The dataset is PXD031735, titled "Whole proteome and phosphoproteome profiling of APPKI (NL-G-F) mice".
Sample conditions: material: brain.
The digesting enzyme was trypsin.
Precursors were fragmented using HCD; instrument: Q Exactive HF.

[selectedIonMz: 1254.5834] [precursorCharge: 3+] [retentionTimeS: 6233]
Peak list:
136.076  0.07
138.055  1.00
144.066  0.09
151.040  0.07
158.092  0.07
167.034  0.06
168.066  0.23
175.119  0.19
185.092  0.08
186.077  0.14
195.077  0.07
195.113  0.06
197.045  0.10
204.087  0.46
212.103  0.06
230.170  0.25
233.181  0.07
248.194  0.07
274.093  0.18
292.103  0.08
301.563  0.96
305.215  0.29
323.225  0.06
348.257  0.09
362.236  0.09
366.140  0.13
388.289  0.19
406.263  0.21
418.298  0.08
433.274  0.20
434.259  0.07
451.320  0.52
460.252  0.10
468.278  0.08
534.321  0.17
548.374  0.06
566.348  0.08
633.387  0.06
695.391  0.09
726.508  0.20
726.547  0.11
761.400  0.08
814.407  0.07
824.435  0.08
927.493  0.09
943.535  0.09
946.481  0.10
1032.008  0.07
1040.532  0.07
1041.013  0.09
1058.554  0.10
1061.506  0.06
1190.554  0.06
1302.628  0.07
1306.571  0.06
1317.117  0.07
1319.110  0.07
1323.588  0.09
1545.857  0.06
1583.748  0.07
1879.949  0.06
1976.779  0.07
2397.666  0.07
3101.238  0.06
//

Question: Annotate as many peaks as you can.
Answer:
- 451.320: y_1 +K(+304.21)
- 566.348: y_2 +D
- 695.391: y_3 +E
- 824.435: y_4 +E
- 362.236: b_1 +(+304.21)-G
- 433.274: b_2 +A
- 534.321: b_3 +T
- 946.481: b_7
- 1061.506: b_8 +D
- 1190.554: b_9 +E
- 1041.013: b_14^2+
- 1323.588: y_9-98
- 1583.748: y_11-98
- 1032.008: b_14-18^2+
- 305.215: intact tag

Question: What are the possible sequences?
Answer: (+304.21)-GATPAEDDEDK(+304.21)DIDLFGS(+79.97)DEEEEDK(+304.21)
Chance of being right: 99%

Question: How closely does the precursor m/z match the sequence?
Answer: Theoretical m/z = 1254.5801, thus error = +2.6 ppm.

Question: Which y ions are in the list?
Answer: y1, y2, y3 and y4.